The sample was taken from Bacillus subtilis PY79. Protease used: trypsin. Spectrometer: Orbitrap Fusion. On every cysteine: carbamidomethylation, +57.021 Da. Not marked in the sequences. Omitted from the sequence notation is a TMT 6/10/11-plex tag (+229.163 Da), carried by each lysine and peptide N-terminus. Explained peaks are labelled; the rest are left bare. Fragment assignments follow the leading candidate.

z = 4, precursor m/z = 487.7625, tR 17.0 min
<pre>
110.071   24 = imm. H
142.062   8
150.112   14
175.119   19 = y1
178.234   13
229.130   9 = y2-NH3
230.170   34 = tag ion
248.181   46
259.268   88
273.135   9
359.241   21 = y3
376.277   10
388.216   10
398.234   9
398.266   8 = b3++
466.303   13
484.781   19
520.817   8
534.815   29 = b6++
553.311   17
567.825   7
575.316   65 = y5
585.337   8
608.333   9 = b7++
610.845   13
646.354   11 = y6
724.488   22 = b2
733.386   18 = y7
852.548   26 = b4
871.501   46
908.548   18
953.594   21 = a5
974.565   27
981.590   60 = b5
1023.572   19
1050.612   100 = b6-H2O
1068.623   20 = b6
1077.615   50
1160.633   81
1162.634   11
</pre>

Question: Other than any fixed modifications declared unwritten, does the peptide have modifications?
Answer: Yes, the peptide has oxidation on M7.

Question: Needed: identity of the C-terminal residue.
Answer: Arginine, symbol R.

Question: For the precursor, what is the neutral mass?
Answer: Applying (m/z − 1.00728) × 4 yields 1947.021 Da.

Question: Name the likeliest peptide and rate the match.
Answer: KHAGESM[+15.9949]SASEIAR
How sure: 99%
Runners-up: none close

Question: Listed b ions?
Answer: b2, b3, b4, b5, b6 and b7.

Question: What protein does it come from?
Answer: ATP-dependent protease subunit ClpQ (clpQ, P39070), residues 145 to 158.